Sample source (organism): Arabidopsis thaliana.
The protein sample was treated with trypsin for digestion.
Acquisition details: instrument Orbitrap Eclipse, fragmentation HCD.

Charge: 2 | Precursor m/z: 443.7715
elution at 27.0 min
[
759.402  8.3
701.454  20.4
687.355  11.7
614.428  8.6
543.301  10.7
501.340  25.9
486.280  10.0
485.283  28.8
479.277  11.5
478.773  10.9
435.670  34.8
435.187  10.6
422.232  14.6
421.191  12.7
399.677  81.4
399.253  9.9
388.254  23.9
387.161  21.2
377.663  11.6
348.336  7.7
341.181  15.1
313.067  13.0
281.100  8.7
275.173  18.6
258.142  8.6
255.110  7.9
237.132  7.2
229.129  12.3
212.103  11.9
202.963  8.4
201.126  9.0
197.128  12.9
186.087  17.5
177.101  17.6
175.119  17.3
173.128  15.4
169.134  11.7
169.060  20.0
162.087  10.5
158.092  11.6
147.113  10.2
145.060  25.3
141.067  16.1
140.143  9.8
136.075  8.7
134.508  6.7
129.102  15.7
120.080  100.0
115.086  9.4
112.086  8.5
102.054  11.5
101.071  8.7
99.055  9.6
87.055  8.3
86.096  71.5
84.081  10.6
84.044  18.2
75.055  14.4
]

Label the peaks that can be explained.
147.113  y1
275.173  y2
388.254  y3
501.340  y4
614.428  y5
701.454  y6
186.087  b2
129.102  y1-H2O
258.142  y2-NH3
399.253  y7-H2O++
169.060  b2-NH3
255.110  b3-H2O
158.092  a2
84.044  Imm-Q-NH3
84.081  Imm-K-NH3
86.096  Imm-L/I
87.055  Imm-N
101.071  Imm-Q

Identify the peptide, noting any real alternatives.
ANSLILQK, confident